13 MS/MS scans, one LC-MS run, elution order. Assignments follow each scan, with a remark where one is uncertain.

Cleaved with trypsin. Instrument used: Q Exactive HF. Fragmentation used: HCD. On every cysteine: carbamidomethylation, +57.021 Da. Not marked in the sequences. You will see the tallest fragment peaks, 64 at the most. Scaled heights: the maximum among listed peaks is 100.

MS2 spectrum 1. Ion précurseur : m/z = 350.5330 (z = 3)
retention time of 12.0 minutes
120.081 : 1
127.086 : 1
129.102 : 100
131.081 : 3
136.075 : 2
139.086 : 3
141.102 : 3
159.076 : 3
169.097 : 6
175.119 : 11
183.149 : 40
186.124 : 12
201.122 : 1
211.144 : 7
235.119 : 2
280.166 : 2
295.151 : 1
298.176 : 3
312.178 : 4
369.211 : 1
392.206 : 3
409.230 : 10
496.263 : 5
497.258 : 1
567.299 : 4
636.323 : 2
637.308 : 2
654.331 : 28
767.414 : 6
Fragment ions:
y1 175.119
y2 312.178
y3 409.230
y4 496.263
y5 567.299
y6 654.331
y7 767.414
b2 186.124
y2-NH3 295.151
y3-NH3 392.206
y6-H2O 636.323
y6-NH3 637.308
b2-NH3 169.097
PIS-H2O internal 280.166
PIS internal 298.176
PISA internal 369.211
Proposed sequence: GKPISASPHR (99%)
Protein match: Cystathionine beta-synthase (CBS, A0A8V0Y6C9)
Position in protein: 85-94
Residues whose order the peaks leave open: G1-K2

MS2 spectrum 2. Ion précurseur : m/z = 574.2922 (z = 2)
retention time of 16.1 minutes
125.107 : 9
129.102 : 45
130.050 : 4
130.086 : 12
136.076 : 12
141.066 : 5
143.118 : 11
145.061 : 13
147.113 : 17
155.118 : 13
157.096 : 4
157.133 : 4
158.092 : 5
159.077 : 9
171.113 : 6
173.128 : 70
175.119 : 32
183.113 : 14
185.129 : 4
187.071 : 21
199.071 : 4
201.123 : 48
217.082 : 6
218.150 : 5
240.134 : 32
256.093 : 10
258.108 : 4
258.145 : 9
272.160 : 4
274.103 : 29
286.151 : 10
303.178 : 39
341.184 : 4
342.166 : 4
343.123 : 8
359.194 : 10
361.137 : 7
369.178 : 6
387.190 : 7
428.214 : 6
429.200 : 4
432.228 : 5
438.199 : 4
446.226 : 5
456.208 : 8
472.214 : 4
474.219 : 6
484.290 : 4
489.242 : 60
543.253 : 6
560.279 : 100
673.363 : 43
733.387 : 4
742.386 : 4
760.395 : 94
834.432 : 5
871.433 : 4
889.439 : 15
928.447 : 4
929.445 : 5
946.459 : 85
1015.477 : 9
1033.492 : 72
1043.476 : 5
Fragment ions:
y1 175.119
y2 303.178
y4 489.242
y5 560.279
y6 673.363
y7 760.395
y8 889.439
y9 946.459
y10 1033.492
b2 201.123
b3 258.145
b4 387.190
b5 474.219
y1-NH3 158.092
y2-NH3 286.151
y4-NH3 472.214
y5-NH3 543.253
y7-H2O 742.386
y8-H2O 871.433
y9-H2O 928.447
y10-H2O 1015.477
b2-H2O 183.113
b3-H2O 240.134
b4-H2O 369.178
b5-H2O 456.208
a2 173.128
a4 359.194
a5 446.226
SG internal 145.061
LA-CO internal 157.133
GE-CO internal 159.077
LA internal 185.129
GE internal 187.071
ES-H2O internal 199.071
ES internal 217.082
SGE-H2O internal 256.093
EQ internal 258.108
SLA internal 272.160
SGE internal 274.103
SGES internal 361.137
y9-H2O iso1 929.445
Proposed sequence: LSGESLAGEQR selected as M+1 (99%)
Residues whose order the peaks leave open: G8-E9

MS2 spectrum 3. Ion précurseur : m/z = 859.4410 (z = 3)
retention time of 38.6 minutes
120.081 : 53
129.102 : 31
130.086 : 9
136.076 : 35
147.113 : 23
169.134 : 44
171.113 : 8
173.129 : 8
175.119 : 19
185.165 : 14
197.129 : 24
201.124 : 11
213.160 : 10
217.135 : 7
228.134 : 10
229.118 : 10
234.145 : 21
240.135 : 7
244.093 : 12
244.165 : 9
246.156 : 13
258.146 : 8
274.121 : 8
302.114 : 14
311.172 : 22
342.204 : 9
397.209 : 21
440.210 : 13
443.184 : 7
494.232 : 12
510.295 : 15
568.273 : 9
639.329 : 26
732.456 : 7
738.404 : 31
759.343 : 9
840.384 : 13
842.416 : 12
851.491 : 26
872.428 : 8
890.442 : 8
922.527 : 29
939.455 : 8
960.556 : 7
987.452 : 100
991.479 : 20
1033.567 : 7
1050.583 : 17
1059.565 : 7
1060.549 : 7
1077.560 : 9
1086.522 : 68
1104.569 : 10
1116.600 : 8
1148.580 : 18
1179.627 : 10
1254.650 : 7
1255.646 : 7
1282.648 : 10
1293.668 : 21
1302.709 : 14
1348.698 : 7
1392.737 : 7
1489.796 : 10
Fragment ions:
y1 147.113
y2 234.145
y3 397.209
y4 510.295
y5 639.329
y6 738.404
y7 851.491
y8 922.527
y9 1050.583
y10 1179.627
y11 1293.668
y12 1392.737
y13 1489.796
b6 759.343
b7 872.428
b8 987.452
b8++ 494.232
b9 1086.522
b11 1282.648
y1-H2O 129.102
y1-NH3 130.086
y9-NH3 1033.567
a2 217.135
a11 1254.650
VP-CO internal 169.134
IV-CO internal 185.165
VP internal 197.129
ID-CO internal 201.124
IV internal 213.160
ID internal 229.118
NE internal 244.093
PVN internal 311.172
IVE internal 342.204
PVNEQ internal 568.273
imm F 120.081
imm Y 136.076
a11 iso1 1255.646
Proposed sequence: FPNRDEIDVPVNEQAIVELYSK selected as M+1 (99%)
Residues whose order the peaks leave open: F1-E6

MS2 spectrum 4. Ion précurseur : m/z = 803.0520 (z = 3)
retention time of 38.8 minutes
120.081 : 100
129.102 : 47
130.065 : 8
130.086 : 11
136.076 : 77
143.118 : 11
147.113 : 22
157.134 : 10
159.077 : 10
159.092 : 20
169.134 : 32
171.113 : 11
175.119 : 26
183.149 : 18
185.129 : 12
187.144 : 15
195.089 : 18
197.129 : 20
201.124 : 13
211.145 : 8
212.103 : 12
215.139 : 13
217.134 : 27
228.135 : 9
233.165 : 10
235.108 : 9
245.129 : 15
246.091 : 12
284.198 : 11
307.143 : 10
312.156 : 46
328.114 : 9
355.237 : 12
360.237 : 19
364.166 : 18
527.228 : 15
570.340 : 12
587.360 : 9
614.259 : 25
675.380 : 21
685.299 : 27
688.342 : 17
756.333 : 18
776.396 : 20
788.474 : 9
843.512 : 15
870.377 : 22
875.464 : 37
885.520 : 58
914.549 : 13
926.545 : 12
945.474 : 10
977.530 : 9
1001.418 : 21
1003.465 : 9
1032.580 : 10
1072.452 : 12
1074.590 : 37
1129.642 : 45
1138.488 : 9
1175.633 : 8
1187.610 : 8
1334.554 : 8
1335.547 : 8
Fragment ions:
y1 147.113
y2 307.143
y3 364.166
y4 527.228
y5 614.259
y6 685.299
y7 756.333
y8 870.377
y9 1001.418
y10 1072.452
y12 1334.554
b2 159.077
b8 776.396
b9 875.464
y1-H2O 129.102
y1-NH3 130.086
PVD internal 312.156
imm F 120.081
imm Y 136.076
y12 iso1 1335.547
Proposed sequence: TGKLDGGFVPVDFAMNAASYGCK selected as M+2 (99%)
Residues whose order the peaks leave open: T1-G2, K3-F8, P10-V11, D12-F13

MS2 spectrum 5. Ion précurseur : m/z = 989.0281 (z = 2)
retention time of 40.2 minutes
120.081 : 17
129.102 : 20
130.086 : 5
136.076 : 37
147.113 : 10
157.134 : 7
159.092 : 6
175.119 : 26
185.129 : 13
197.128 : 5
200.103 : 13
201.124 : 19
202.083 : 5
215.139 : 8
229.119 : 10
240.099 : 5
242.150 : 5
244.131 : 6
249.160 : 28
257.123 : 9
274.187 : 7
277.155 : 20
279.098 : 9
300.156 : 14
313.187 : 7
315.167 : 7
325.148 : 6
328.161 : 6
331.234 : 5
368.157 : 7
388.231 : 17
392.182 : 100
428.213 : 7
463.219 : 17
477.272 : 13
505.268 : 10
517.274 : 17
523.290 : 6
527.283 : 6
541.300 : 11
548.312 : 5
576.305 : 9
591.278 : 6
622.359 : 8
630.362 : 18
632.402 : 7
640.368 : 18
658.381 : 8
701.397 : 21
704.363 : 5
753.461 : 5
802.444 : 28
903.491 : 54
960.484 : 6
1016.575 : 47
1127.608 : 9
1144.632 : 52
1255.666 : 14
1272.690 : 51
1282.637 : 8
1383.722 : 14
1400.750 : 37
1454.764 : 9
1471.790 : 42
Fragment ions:
y1 175.119
y2 274.187
y3 388.231
y4 517.274
y5 630.362
y6 701.397
y7 802.444
y8 903.491
y9 1016.575
y10 1144.632
y11 1272.690
y12 1400.750
y13 1471.790
b2 277.155
b3 392.182
b4 505.268
b5 576.305
b6 704.363
b8 960.484
y10-NH3 1127.608
y11-NH3 1255.666
y12-NH3 1383.722
y13-NH3 1454.764
a2 249.160
a4 477.272
a5 548.312
IA-CO internal 157.134
IA internal 185.129
LT-H2O internal 197.128
AQ internal 200.103
DI-CO internal 201.124
LT internal 215.139
DI internal 229.119
QL internal 242.150
QQ internal 257.123
YD internal 279.098
DIA internal 300.156
IAQ internal 313.187
AQQ internal 328.161
DIAQ internal 428.213
YDIA internal 463.219
imm Y 136.076
Proposed sequence: LYDIAQQQLTTALENVR selected as M+1 (99%)
Residues whose order the peaks leave open: L1-Y2

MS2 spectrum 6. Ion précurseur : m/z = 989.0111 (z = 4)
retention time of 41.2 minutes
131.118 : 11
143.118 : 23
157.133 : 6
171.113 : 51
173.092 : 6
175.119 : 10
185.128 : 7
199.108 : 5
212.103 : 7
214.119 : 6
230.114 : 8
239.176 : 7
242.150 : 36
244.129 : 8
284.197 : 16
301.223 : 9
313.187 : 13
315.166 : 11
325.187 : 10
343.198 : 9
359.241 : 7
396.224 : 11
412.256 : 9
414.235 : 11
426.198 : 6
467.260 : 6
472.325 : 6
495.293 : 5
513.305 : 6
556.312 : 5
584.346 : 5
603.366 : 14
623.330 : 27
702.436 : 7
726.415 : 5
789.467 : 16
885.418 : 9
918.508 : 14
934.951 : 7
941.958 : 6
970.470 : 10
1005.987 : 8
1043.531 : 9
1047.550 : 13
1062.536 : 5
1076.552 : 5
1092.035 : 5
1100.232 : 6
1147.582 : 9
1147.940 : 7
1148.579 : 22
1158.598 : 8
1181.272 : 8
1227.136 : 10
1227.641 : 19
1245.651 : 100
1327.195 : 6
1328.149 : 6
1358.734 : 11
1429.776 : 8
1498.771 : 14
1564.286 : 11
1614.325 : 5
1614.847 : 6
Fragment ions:
y1 175.119
y3 359.241
y4 472.325
y5 603.366
y6 702.436
y7 789.467
y8 918.508
y9 1047.550
y11 1245.651
y11++ 623.330
y12 1358.734
y13 1429.776
y21++ 1158.598
y22++ 1227.136
y24++ 1327.195
y28++ 1498.771
y29++ 1564.286
b2 171.113
b3 284.197
b4 412.256
b5 513.305
b6 584.346
b8 726.415
y11-H2O 1227.641
b5-H2O 495.293
a2 143.118
AL-CO internal 157.133
TA internal 173.092
AL internal 185.128
PT internal 199.108
QT-H2O internal 212.103
AAA internal 214.119
QT internal 230.114
LQ internal 242.150
TAA internal 244.129
ALQ internal 313.187
TAAA internal 315.166
LQT-H2O internal 325.187
LQT internal 343.198
ALQT internal 414.235
Proposed sequence: VALQTAAAVMGGTQSLHTNSRDEALALPTEESVMIALR selected as M+1 (99%)
Residues whose order the peaks leave open: V1-A2, G11-Q14, S15-L16, T18-L25, P28-T29, A36-L37

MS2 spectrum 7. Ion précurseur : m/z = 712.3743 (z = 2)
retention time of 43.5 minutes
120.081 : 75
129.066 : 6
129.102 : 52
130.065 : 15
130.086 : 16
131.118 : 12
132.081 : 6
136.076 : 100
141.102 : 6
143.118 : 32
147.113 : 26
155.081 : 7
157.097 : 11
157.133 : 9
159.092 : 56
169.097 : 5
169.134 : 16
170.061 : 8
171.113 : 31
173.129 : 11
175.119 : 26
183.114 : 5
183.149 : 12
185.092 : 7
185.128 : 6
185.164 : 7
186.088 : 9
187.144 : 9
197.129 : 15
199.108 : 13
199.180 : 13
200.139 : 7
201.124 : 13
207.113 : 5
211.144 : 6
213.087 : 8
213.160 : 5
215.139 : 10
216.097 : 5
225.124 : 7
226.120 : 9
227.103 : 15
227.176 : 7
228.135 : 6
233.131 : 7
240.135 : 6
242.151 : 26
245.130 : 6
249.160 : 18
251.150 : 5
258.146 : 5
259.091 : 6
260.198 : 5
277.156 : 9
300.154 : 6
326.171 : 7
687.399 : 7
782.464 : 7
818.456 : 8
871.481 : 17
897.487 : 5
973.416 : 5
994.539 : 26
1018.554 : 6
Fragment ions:
y1 175.119
y6 782.464
y7 897.487
y8 994.539
b2 171.113
b3 300.154
a2 143.118
imm F 120.081
Proposed sequence: GLEEPDFTVLFR selected as M+1 (65%); alternatively GLSFSEASASNLIK (5%)

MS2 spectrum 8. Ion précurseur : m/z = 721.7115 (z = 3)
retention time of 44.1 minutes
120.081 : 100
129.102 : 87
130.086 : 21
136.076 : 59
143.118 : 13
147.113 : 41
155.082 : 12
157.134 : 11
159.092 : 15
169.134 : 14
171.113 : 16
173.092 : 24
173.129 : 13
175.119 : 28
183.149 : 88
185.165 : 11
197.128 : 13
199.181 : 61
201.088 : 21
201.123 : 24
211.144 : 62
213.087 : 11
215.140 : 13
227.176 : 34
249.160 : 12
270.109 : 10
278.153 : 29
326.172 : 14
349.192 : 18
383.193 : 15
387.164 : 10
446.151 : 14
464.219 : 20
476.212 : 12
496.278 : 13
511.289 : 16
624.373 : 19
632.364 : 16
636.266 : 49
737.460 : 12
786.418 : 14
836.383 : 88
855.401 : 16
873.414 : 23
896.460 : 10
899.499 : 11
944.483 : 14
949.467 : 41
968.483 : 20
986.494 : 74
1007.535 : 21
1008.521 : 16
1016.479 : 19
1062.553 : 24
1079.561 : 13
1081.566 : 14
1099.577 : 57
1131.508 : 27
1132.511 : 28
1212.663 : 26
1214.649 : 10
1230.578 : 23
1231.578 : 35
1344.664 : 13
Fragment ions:
y1 147.113
y2 278.153
y3 349.192
y4 464.219
y6 636.266
y8 836.383
y9 949.467
y10 1062.553
b2 201.088
b5 476.212
b9 873.414
b10 986.494
b11 1099.577
b12 1212.663
y1-H2O 129.102
y1-NH3 130.086
y20-H2O++ 1007.535
b4-H2O 387.164
b9-H2O 855.401
b10-H2O 968.483
b11-H2O 1081.566
a2 173.092
PG internal 155.082
LS-CO internal 173.129
LI-CO internal 199.181
LS internal 201.123
LI internal 227.176
PGD internal 270.109
PGDL internal 383.193
PGDLI internal 496.278
imm F 120.081
Proposed sequence: EAFGAKPGDLILILSGDDAMK selected as M+2 (99%)
Residues whose order the peaks leave open: E1-A2, F3-A5, K6-D9, L14-S15, G16-D17

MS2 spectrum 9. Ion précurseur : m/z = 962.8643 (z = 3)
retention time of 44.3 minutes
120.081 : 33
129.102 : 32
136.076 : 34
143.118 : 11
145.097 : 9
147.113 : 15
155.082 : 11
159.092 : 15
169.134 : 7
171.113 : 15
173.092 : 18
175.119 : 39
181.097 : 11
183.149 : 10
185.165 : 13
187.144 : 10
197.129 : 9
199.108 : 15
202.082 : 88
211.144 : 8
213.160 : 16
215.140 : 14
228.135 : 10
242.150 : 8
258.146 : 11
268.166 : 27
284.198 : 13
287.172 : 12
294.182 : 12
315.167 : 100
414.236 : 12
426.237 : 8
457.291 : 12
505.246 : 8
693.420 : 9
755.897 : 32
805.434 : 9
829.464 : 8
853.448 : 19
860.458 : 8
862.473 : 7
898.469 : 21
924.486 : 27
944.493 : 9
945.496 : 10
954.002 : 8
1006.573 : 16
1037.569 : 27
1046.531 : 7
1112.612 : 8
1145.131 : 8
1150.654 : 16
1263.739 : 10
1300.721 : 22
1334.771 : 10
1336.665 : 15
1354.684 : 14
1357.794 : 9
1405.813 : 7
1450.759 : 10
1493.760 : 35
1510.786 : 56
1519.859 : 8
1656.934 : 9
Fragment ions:
y1 147.113
y4 457.291
y6 693.420
y7 853.448
y8 924.486
y9 1037.569
y10 1150.654
y11 1263.739
y12 1334.771
y13 1405.813
y14 1519.859
y15 1656.934
y18++ 1006.573
y20++ 1145.131
y23++ 1300.721
b2 173.092
y1-H2O 129.102
b2-H2O 155.082
b3-H2O 268.166
a2 145.097
PTLN internal 426.237
imm Y 136.076
Proposed sequence: ATLPTLNYLLEHNAALILACHVGRPK selected as M+1 (99%)
Residues whose order the peaks leave open: A1-T2, P4-L6, N7-Y8, L9-E11, H21-V22, G23-P25

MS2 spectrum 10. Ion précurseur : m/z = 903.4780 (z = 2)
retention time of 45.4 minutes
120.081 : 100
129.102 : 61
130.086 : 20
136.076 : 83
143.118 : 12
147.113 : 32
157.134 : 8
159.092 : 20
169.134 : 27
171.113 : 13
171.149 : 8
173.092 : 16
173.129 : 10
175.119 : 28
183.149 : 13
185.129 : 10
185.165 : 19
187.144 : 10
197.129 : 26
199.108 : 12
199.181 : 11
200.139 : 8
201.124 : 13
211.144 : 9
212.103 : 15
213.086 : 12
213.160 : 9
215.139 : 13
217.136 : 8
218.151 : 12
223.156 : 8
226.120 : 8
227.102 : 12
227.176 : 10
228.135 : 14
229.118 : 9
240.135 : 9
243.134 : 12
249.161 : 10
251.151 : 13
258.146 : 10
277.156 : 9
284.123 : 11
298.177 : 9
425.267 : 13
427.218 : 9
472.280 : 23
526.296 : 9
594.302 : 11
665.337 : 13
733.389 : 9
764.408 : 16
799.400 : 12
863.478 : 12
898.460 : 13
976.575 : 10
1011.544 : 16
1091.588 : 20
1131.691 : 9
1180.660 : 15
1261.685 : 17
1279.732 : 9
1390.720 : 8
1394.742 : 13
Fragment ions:
y1 175.119
y6 594.302
y7 665.337
y8 764.408
y9 863.478
y11 1091.588
y13 1261.685
y14 1390.720
b2 173.092
VAG internal 228.135
imm F 120.081
Proposed sequence: TAIEEGIDLVVAGAGFSR selected as M+1 (99%)
Residues whose order the peaks leave open: T1-A2, I3-E4, G6-I7, D8-L9, G13-S17

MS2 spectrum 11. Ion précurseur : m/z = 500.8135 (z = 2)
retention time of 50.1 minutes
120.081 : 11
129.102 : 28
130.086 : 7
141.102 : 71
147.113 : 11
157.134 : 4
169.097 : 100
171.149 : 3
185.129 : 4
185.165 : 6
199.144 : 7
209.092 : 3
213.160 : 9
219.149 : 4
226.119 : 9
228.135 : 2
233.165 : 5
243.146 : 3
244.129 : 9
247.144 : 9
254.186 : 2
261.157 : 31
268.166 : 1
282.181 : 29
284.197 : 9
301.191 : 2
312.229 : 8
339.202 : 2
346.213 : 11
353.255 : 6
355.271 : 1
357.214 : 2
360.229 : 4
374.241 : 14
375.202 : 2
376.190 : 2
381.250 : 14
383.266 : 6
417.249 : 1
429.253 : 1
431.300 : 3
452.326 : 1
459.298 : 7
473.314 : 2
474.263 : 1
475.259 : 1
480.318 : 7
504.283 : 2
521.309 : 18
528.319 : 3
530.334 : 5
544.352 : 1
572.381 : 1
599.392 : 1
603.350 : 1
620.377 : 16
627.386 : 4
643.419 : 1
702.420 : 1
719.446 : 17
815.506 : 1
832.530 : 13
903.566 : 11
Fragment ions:
y1 147.113
y2 261.157
y3 374.241
y4 521.309
y5 620.377
y6 719.446
y6++ 360.229
y7 832.530
y8 903.566
b2 169.097
b3 282.181
b4 381.250
b5 480.318
b6 627.386
y1-H2O 129.102
y1-NH3 130.086
y2-H2O 243.146
y2-NH3 244.129
y3-NH3 357.214
y4-NH3 504.283
y5-NH3 603.350
y6-NH3 702.420
y7-NH3 815.506
a2 141.102
a3 254.186
a4 353.255
a5 452.326
a6 599.392
AI-CO internal 157.134
VV-CO internal 171.149
AI internal 185.129
IV-CO internal 185.165
VV internal 199.144
IV internal 213.160
VF-CO internal 219.149
LN internal 228.135
VF internal 247.144
AIV internal 284.197
IVV internal 312.229
VVF internal 346.213
FLN internal 375.202
AIVV internal 383.266
IVVF internal 459.298
imm F 120.081
Proposed sequence: PAIVVFLNK (99%)
Residues whose order the peaks leave open: none

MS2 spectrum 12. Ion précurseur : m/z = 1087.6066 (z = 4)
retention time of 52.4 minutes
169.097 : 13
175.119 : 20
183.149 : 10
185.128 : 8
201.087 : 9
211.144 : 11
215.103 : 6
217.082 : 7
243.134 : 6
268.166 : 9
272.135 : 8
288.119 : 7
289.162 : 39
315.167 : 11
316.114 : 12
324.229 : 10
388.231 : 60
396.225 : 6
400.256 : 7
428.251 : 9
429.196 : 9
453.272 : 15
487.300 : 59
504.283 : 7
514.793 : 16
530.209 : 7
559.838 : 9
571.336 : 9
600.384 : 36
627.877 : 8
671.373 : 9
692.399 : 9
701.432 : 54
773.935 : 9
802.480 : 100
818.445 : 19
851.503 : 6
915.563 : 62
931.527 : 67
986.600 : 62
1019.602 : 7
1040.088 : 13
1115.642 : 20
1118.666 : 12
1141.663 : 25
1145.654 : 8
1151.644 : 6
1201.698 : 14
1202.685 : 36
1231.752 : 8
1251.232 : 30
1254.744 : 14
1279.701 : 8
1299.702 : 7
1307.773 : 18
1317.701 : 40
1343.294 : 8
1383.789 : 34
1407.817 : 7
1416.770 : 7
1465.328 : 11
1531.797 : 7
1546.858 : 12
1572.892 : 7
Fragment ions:
y1 175.119
y2 289.162
y3 388.231
y4 487.300
y5 600.384
y6 701.432
y7 802.480
y8 915.563
y9 986.600
y10 1115.642
y11 1202.685
y12 1317.701
y13 1416.770
y14 1531.797
b3 315.167
b4 428.251
b6 671.373
b7 818.445
b8 931.527
b9++ 514.793
b10 1141.663
b10++ 571.336
b11 1254.744
b11++ 627.877
b12 1383.789
b12++ 692.399
b19++ 1040.088
b22++ 1201.698
b23++ 1251.232
b24++ 1307.773
b25++ 1343.294
b26++ 1407.817
b27++ 1465.328
y2-NH3 272.135
y12-H2O 1299.702
a4 400.256
PA internal 169.097
LP-CO internal 183.149
IA internal 185.128
AE internal 201.087
LP internal 211.144
DV internal 215.103
SE internal 217.082
LE internal 243.134
PAV internal 268.166
SEA internal 288.119
AED internal 316.114
LPI internal 324.229
PAVQ internal 396.225
IAED internal 429.196
PILE internal 453.272
LKDF internal 504.283
Proposed sequence: ISNLKDFLPILEPAVQSGRPLLVIAEDVDSEALTTLVVNR selected as M+2 (99%)
Residues whose order the peaks leave open: I1-N3, K5-D6, P13-R19, P20-L22

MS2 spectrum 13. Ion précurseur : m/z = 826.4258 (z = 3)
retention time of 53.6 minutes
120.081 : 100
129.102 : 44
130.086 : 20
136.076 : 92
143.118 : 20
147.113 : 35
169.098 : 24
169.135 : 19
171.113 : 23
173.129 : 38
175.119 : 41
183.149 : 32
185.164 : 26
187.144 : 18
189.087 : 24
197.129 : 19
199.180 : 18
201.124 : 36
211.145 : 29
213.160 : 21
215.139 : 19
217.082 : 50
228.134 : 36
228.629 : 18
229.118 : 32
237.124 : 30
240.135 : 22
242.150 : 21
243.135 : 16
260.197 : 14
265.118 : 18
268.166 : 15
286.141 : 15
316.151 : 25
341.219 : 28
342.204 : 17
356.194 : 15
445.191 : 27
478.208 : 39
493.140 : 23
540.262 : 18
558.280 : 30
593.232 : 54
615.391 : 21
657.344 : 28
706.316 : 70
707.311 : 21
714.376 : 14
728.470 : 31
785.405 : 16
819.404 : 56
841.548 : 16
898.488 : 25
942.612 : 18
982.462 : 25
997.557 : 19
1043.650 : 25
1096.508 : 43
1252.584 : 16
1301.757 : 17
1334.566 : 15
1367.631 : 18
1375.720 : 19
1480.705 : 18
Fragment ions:
y1 175.119
y3 478.208
y4 593.232
y5 706.316
y6 819.404
y7 982.462
y8 1096.508
y10 1252.584
y11 1367.631
y12 1480.705
b2 217.082
b3 316.151
b4 445.191
b5 558.280
b6 657.344
b7 785.405
b8 898.488
b9 997.557
b5-H2O 540.262
a2 189.087
LV-CO internal 185.164
EV-CO internal 201.124
LV internal 213.160
EL-CO internal 215.139
VQ internal 228.134
EV internal 229.118
QL internal 242.150
EL internal 243.135
IDG internal 286.141
LVQ internal 341.219
VEL internal 342.204
imm Y 136.076
Proposed sequence: SEVELVQLVIDGVNYLIDCE(+14.02)R (90%)
Residues whose order the peaks leave open: S1-E2, G12-V13, C19-E20